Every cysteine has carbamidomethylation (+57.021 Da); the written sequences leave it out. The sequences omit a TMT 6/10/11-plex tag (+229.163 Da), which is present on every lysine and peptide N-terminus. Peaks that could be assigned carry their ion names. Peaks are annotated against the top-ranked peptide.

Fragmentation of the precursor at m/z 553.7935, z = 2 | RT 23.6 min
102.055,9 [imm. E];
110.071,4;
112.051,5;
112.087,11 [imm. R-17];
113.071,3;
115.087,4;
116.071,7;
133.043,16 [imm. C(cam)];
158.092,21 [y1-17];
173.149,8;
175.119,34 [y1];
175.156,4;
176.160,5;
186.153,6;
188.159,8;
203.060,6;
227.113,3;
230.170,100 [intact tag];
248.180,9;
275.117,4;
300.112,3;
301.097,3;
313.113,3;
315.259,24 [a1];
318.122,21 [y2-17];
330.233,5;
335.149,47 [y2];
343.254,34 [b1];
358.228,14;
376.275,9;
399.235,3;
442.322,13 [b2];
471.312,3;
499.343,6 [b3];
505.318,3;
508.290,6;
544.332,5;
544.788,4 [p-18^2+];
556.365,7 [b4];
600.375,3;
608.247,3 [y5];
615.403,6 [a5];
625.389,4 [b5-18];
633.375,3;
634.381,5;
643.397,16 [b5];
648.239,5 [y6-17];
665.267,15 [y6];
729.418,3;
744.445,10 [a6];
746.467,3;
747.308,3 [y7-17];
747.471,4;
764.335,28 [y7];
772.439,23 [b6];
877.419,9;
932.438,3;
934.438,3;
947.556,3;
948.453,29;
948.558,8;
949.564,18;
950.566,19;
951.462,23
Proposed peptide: IVGGSECR, high
Modified residues: only the fixed ones; Molecular formula: C42[13C]4H80N13[15N]O15S; Monoisotopic mass: 1105.5753 Da; Matched intensity: 63%; Cleavages seen: 7 of 7; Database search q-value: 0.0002; Organism: Oreochromis niloticus; Order taken from the database: none

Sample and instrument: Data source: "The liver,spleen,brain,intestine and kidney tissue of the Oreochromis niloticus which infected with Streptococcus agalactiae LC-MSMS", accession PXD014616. Species sampled: Oreochromis niloticus niloticus. Tissue lysis in urea/SDS, reduction, alkylation, trypsin digestion, TMT labelling, pooling, high-pH reversed-phase fractionation, then nanoLC C18 with Q Exactive MS/MS (m/z 350-1300). Recorded for this sample: fraction: 10. The digesting enzyme was trypsin. Fragment spectra were generated by HCD and measured on Q Exactive.